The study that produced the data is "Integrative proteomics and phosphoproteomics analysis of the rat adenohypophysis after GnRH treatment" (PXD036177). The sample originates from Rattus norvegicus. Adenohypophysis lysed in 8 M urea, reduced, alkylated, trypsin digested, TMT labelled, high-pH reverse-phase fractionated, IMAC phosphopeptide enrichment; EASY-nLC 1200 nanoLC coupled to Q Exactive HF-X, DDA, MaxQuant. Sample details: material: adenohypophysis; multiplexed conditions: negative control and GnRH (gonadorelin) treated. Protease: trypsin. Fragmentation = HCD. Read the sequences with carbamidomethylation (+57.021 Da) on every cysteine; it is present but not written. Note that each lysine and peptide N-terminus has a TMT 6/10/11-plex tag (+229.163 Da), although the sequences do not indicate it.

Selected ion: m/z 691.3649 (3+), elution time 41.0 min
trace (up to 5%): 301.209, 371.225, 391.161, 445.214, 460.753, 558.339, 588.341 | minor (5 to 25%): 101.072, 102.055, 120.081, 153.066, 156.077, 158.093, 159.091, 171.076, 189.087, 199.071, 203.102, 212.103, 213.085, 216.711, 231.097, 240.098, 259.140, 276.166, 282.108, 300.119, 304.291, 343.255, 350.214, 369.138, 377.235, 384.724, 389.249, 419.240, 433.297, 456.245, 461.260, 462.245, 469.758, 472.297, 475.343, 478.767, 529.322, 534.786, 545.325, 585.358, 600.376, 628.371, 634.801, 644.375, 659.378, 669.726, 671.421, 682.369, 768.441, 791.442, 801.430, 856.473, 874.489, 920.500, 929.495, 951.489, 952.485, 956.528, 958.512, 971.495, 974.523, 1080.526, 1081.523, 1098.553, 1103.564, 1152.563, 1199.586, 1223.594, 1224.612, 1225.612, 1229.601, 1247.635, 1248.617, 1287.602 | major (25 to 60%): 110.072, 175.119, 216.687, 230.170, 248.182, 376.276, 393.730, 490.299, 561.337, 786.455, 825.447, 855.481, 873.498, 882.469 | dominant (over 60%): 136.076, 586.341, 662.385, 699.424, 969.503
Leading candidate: LENLSSTESGYTATLTR [0.99]
Modifications: only the fixed ones; Chemical formula: C85[13C]4H147N22[15N]O33; Backbone bonds with an ion: 16 of 16; Stretches of unproven order: none
Fragment assignments: immonium E = 102.06, immonium Y = 136.08, y1-17 = 158.09, int ST-18 = 171.08, y1 = 175.12, int ST = 189.09, int TE-28 = 203.10, int TE-18 = 213.09, tag ion = 230.17, int TE = 231.10, y2-17 = 259.14, y2 = 276.17, b1 = 343.26, y3 = 389.25, b2 = 472.30, y4 = 490.30, y5 = 561.34, b3 = 586.34, y6-18 = 644.38, y6 = 662.39, b4 = 699.42, b5-18 = 768.44, b5 = 786.46, y7 = 825.45, b6-18 = 855.48, b6 = 873.50, y8 = 882.47, y9-18 = 951.49, y9-17 = 952.49, b7-18 = 956.53, y9 = 969.50, y10-18 = 1080.53, y10-17 = 1081.52, y10 = 1098.55, y11 = 1199.59, b10 = 1247.64